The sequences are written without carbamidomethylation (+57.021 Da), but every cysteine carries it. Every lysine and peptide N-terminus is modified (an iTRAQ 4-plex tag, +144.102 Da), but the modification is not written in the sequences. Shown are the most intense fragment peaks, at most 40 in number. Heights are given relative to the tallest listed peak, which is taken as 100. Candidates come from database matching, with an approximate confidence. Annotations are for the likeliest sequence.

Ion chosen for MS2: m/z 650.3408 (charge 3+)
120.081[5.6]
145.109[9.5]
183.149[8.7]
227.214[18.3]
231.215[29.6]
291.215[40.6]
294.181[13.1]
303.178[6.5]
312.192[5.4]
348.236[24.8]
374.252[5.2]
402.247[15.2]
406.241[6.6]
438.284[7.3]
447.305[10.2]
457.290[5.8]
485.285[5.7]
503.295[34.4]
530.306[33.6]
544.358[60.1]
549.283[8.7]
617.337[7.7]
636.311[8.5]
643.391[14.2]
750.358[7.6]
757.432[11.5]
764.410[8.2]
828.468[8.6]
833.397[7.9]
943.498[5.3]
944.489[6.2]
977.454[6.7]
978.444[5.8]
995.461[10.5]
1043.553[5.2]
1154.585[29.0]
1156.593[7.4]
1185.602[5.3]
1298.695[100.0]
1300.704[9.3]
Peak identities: 291.22 (y1 +K); 406.24 (y2 +D); 503.30 (y3 +P); 617.34 (y4 +N); 764.41 (y5 +F); 303.18 (b2 +GT); 402.25 (b3 +V); 530.31 (b4 +Q); 643.39 (b5 +L); 757.43 (b6 +N); 828.47 (b7 +A); 943.50 (b8 +D); 1185.60 (b10 +NQ); 485.29 (y3-H2O); 374.25 (a3); 120.08 (F immonium); 145.11 (cleaved tag)
Candidate: GTVQLNADNQFNPDK
Estimated probability: 0.90
Could also be: none
Formula: C78[13C]6H133N23[15N]2O28
Theoretical neutral mass: 1947.9894 Da
Precursor mass error: +5.7 ppm
Matched intensity: 36%
Bonds covered: 12 of 14
Precursor neutral mass: 1948.001 Da
Likely interfering peptide: GM[+15.9949]TVSNTGSPITVPVGK (3+), giving 348.24 (y2); 447.31 (y3); 544.36 (y4); 549.28 (b4); 636.31 (b5); 750.36 (b6); 995.46 (b9)

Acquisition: Organism(s): Neisseria gonorrhoeae. Recorded for this sample: material: cells; medium: GC agar; time: 20 h growth; extract: whole-cell lysate, tryptic peptides; itraq channels: reference strain ATCC 49226 (114) and three cephalosporin-resistant clinical isolates (115, 116, 117). Digestion enzyme: trypsin. Run on Q Exactive.